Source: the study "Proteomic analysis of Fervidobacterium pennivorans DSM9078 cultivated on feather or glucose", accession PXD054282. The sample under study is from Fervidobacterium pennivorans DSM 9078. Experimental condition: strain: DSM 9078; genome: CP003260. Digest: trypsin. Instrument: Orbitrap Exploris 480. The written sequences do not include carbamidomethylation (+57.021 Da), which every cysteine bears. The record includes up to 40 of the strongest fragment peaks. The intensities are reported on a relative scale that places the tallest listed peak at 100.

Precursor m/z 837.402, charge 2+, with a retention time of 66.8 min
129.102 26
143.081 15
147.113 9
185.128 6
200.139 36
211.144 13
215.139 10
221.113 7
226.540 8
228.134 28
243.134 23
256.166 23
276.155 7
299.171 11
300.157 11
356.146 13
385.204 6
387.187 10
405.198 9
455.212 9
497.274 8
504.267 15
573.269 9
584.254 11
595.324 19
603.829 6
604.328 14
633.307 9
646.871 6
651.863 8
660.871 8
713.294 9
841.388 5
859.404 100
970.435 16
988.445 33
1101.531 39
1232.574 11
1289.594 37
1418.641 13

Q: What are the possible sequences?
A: AALEGMLEPEEVEEK
Match confidence: near certain

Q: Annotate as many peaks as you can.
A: {"y(7)+": 859.404, "y(9)+": 1101.531, "y(11)+": 1289.594, "y(8)+": 988.445, "y(1)-H2O+": 129.102, "b(3)+": 256.166, "internal LE": 243.134, "y(8)-H2O+": 970.435, "y(4)+": 504.267, "b(2)+": 143.081, "internal EPE": 356.146, "y(12)+": 1418.641, "y(10)+": 1232.574, "internal LEG": 300.157, "internal PEEVE": 584.254, "internal LE-CO": 215.139, "y(3)-H2O+": 387.187, "b(6)+": 573.269, "y(3)+": 405.198, "internal PEEV": 455.212, "y(1)+": 147.113, "y(5)+": 633.307, "internal PEEVEE": 713.294, "y(2)+": 276.155, "internal AL": 185.128, "b(4)+": 385.204, "y(7)-H2O+": 841.388}